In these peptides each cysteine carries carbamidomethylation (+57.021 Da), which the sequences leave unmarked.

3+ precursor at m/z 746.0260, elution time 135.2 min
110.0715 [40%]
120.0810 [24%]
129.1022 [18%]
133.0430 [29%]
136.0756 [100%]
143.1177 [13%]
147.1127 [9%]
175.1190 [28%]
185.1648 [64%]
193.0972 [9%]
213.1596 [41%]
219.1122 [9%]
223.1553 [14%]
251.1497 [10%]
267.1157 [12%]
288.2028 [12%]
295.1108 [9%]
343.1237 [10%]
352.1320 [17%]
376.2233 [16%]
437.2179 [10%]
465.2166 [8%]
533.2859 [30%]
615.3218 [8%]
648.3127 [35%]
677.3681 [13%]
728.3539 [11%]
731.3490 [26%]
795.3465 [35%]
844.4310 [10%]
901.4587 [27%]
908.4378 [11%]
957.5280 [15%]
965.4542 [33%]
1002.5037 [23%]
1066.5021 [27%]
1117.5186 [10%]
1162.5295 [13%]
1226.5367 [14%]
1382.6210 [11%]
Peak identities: immonium C(cam) at 133.04, immonium Y at 136.08, y1 at 175.12, a2 at 185.16, b2 at 213.16, int YM-CO at 267.12, y2 at 288.20, int YM at 295.11, int YMG at 352.13, b3 at 376.22, int YMGL at 465.22, y4 at 533.29, y5 at 648.31, b6 at 677.37, y6-CH4SO at 731.35, y6 at 795.35, y7-CH4SO at 844.43, y8-CH4SO at 901.46, y7 at 908.44, y8 at 965.45, y9-CH4SO at 1002.50, y9 at 1066.50, y10-CH4SO at 1162.53, y10 at 1226.54, y12-CH4SO at 1382.62
Top candidate: LVYMGLLGYCTGLM(ox)DNMLR - 0.99
PTMs: oxidation on M14; Elemental formula: C97H158N24O28S4; Error: +0.1 ppm; Bonds covered: 12 of 18; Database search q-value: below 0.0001; Protein match: NADH dehydrogenase [ubiquinone] 1 subunit C2 (Ndufc2, Q9CQ54); Position in protein: 31-49; Measured neutral mass: 2235.056 Da; Stretches of unproven order: L1-V2, M4-L6, L7-Y9, N16-M17

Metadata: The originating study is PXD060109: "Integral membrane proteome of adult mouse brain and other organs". The sample comes from Mus musculus. Sample conditions: genotype: wild type; material: heart; extract: integral membrane fraction (carbonate-extracted); time: adult. The proteins had been digested by trypsin.